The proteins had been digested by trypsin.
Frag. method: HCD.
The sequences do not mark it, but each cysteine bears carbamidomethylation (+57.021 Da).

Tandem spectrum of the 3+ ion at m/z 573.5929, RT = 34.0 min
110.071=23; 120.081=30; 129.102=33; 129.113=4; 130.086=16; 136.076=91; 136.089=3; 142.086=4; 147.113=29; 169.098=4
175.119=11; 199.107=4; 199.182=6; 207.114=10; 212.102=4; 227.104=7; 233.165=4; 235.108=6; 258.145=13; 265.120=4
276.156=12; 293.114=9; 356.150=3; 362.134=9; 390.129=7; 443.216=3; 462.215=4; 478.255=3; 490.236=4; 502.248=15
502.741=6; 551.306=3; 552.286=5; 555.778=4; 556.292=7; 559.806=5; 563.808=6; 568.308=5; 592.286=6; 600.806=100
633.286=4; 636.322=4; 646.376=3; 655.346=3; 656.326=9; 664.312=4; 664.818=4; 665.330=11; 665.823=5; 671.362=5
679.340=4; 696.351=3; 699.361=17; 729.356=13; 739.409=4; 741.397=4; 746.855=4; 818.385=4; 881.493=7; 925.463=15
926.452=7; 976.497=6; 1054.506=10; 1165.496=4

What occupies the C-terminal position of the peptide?
It is lysine (K).

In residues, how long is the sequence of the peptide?
Peptide length = 14 residues.

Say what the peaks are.
147.113 y1 +K
276.156 y2 +E
502.248 y4 +PE
633.286 y5 +M
502.741 y8(2+) +RSQ
552.286 y9(2+) +V
600.806 y10(2+) +P
665.330 y11(2+) +E
746.855 y12(2+) +Y
390.129 b3 +(-17.03)-QDY
129.102 y1-H2O
130.086 y1-NH3
258.145 y2-H2O
592.286 y10-NH3(2+)
656.326 y11-H2O(2+)
362.134 a3
199.107 int(EP-CO)
227.104 int(EP)
265.120 int(YE-CO)
293.114 int(YE)
699.361 int(PVRSQM)
129.113 immonium R
136.076 immonium Y

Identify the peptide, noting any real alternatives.
(-17.03)-QDYEPVRSQMPEEK
Estimated probability: 0.99
Competing matches: none found

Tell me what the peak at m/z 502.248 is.
The peak at m/z 502.248 belongs to y4, i.e. the last 4 residues (PEEK), charge 1+.

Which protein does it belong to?
Plasma membrane calcium-transporting ATPase 2 (ATP2B2, Q01814, Homo sapiens), residues 582 to 595; number of other genes with the same peptide: 1.